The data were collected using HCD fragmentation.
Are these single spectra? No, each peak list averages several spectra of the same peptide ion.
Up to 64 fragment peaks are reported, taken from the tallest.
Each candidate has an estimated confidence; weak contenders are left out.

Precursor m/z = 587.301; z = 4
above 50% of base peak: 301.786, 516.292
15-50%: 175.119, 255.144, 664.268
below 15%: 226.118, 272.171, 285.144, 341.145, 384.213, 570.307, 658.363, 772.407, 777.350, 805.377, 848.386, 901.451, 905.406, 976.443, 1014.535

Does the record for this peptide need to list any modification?
No, none.

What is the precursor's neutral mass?
2345.175 Da. Working: subtract the proton mass 1.00728 from the m/z, then multiply by 4.

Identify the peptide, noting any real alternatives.
GEHPNEIAGAATALLENAAPFPR
Match probability: 99%

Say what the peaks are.
175.12 (y1) | 255.14 (y2-NH3) | 272.17 (y2) | 341.15 (internal PNE) | 516.29 (y4) | 570.31 (y5-NH3) | 658.36 (y6) | 664.27 (b6) | 772.41 (y7) | 777.35 (b7) | 848.39 (b8) | 901.45 (y8) | 905.41 (b9) | 976.44 (b10) | 1014.54 (y9)

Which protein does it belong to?
Bifunctional protein TrpGD (trpGD, P00904), residues 246 to 268.